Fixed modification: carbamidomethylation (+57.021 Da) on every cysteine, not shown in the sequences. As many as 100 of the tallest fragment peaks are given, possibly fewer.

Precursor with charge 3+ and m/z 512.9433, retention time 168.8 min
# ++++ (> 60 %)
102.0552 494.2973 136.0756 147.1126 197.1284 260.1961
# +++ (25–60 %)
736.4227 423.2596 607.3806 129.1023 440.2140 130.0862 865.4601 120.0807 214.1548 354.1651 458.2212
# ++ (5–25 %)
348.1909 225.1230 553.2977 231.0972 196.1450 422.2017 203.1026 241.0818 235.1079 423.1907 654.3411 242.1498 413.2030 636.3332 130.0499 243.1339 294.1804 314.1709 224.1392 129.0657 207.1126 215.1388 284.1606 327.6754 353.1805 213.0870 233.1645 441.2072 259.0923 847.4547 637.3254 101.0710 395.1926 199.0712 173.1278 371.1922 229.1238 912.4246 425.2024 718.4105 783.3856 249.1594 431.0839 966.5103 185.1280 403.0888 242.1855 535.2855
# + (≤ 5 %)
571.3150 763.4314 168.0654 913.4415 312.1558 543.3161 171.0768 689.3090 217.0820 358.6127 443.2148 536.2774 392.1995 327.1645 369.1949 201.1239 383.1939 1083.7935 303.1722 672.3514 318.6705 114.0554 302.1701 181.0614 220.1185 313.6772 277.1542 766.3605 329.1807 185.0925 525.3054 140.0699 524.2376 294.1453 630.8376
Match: QIESLTEELAYLK
Match confidence: 0.99
Monoisotopic mass: 1535.8083 Da; Mass error: -0.1 ppm; Backbone bonds with an ion: 11 of 12; Species: Homo sapiens; Observed mass: 1535.808 Da
Ions assigned:
101.07 a1
102.06 E immonium
129.10 y1-H2O
130.09 y1-NH3
136.08 Y immonium
147.11 y1
173.13 internal SL-CO
185.13 internal LA
197.13 internal LT-H2O
199.07 internal ES-H2O
201.12 internal SL
203.10 internal TE-CO
207.11 internal AY-CO
213.09 internal TE-H2O
214.15 a2
215.14 internal LT
217.08 internal ES
224.14 b2-H2O
225.12 b2-NH3
231.10 internal TE
235.11 internal AY
241.08 internal EE-H2O
242.15 b2
242.19 y2-H2O
243.13 internal IE
249.16 internal YL-CO
259.09 internal EE
260.20 y2
277.15 internal YL
284.16 internal SLT-H2O
302.17 internal SLT
314.17 internal ELA
348.19 internal LAY
353.18 b3-H2O
354.17 b3-NH3
371.19 b3
423.26 y3
440.21 b4-H2O
443.21 internal EELA
458.22 b4
494.30 y4
553.30 b5-H2O
607.38 y5
654.34 b6-H2O
672.35 b6
718.41 y6-H2O
736.42 y6
783.39 b7-H2O
847.45 y7-H2O
865.46 y7
912.42 b8-H2O
966.51 y8

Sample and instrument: The origin of the sample is Homo sapiens. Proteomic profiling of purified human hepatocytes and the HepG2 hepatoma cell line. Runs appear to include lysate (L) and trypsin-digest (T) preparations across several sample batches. Experimental condition: method: Q Exactive, LC-MS/MS. Fragmentation mode: HCD.